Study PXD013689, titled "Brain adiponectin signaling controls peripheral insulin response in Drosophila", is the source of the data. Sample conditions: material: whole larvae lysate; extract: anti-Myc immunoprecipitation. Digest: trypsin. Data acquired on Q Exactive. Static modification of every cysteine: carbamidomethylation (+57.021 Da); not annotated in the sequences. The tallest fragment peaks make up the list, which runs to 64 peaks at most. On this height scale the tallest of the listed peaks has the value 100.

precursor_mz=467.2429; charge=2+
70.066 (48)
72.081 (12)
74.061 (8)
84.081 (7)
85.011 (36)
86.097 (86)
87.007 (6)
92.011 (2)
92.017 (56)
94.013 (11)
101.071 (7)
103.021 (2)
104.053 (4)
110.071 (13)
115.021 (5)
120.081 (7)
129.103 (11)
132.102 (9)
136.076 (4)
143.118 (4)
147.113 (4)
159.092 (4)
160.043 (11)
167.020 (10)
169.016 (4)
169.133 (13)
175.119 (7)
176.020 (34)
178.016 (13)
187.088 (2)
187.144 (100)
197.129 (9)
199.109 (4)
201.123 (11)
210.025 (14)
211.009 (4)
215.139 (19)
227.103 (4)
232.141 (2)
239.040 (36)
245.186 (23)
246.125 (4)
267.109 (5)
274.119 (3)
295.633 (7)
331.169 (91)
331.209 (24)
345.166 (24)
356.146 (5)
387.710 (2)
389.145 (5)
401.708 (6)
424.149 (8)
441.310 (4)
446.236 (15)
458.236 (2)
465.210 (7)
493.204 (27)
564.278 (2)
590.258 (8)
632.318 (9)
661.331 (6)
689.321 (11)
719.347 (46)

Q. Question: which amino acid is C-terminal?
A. R (arginine).

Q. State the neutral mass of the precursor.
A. Using (m/z − 1.00728) × 2, the mass is 932.471 Da.

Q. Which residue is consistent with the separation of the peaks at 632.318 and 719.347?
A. Taking the difference yields 87.029, in agreement with serine (S), residue mass 87.032.

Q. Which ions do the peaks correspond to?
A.
| m/z | ion |
|---|---|
| 175.119 | y1 +R |
| 232.141 | y2 +G |
| 331.209 | y3 +V |
| 446.236 | y4 +D |
| 632.318 | y5 +W |
| 719.347 | y6 +S |
| 215.139 | b2 +TL |
| 197.129 | b2-H2O |
| 74.061 | a1 |
| 187.144 | a2 |
| 458.236 | prec-H2O^2 |
| 389.145 | int. SWD |
| 72.081 | imm. V |
| 86.097 | imm. L/I |
| 159.092 | imm. W |

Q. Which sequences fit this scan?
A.
1. TLSWDVGR (99%)

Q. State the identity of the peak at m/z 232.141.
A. The m/z 232.141 peak is y2, meaning the last 2 residues (GR), charge 1+.